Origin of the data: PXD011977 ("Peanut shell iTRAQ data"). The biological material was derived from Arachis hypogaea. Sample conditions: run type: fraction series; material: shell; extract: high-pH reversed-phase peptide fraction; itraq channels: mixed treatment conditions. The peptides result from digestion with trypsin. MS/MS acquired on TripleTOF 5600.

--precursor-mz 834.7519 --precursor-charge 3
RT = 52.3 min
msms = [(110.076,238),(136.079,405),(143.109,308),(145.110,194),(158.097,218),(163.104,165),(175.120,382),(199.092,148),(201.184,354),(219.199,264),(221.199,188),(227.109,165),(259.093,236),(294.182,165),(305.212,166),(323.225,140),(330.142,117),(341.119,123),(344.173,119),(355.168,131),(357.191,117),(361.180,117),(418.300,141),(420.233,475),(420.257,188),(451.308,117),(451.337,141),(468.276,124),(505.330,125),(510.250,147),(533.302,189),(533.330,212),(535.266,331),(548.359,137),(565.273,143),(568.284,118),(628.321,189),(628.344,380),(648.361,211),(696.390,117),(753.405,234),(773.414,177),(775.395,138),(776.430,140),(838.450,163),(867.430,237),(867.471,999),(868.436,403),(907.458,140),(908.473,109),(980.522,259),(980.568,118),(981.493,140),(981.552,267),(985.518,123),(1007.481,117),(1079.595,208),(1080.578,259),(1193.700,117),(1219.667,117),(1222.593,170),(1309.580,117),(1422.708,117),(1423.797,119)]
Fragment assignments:
175.120 → y1 +R
361.180 → y3 +AD
628.344 → y6 +PGI
775.395 → y7 +F
1007.481 → y9 +TM
1222.593 → y12 +GGT
1422.708 → y14 +LS
420.233 → b1 +[iTRAQ8plex]-D
533.330 → b2 +L
696.390 → b3 +Y
753.405 → b4 +G
868.436 → b5 +N[Deamidated]
1080.578 → b7 +IV
505.330 → a2
305.212 → tag ion
Assignment: [iTRAQ8plex]-DLYGN[Deamidated]IVLSGGTTMFPGIADR
Confidence: highly likely, 90%
Close rivals: [iTRAQ8plex]-DLYGNIVLSGGTTMFPGIADR via the M+1 peak - less likely, 5%
Deamidation and a 13C precursor both add about 1 Da.
Formula: C104[13C]7H176N27[15N]O35S; Precursor mass error: -17.6 ppm; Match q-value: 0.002; Precursor neutral mass: 2501.234 Da